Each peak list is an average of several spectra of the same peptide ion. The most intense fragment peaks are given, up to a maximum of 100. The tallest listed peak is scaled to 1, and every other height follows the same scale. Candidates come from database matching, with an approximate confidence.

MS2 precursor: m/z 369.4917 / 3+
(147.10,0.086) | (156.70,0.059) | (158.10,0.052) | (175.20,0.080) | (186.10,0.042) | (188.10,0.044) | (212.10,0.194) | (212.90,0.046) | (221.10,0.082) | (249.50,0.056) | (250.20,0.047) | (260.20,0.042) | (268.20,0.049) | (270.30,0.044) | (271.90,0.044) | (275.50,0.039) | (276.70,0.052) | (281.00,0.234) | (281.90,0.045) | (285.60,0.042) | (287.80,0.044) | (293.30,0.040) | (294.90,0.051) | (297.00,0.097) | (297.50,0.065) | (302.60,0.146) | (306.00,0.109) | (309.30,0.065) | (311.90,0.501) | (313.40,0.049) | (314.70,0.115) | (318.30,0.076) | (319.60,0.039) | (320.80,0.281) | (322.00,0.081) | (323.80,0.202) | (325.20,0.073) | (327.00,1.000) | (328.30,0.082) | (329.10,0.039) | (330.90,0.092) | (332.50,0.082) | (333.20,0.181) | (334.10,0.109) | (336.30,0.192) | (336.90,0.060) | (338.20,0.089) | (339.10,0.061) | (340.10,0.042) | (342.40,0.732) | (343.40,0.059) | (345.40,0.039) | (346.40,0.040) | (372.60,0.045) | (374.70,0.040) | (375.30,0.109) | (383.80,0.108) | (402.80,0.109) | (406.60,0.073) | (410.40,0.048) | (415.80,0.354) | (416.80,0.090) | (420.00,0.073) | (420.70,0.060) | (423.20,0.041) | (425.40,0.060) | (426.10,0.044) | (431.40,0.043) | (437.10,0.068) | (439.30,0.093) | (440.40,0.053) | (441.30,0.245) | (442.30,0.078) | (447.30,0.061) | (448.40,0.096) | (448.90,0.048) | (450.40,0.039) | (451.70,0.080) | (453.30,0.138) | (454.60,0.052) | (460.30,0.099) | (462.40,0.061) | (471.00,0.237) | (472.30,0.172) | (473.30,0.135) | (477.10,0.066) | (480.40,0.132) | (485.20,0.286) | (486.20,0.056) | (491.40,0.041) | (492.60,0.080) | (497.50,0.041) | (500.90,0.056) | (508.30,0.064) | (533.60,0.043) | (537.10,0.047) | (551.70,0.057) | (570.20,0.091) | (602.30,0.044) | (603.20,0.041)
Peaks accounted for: {"y5^2": 342.40, "y2": 311.90, "y6^2": 415.80, "y3": 441.30, "y7^2": 480.40, "y4": 570.20, "y1": 175.20, "y3 isotope": 442.30}
Proposed peptides:
1. M[Oxidation]EM[Oxidation]LEEHR 99%
PTMs: oxidation on M1 and oxidation on M3
Chemical formula: C43H71N13O17S2
Matched intensity: 21%
Protein match: S-formylglutathione hydrolase YeiG (yeiG, P33018)
Protein positions: 1-8
Taxon: Escherichia coli
Residues the ladder does not order: none

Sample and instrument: This one is from Escherichia coli. Fragmentation type: CID. The fragment scans are low resolution (about ±0.5 m/z).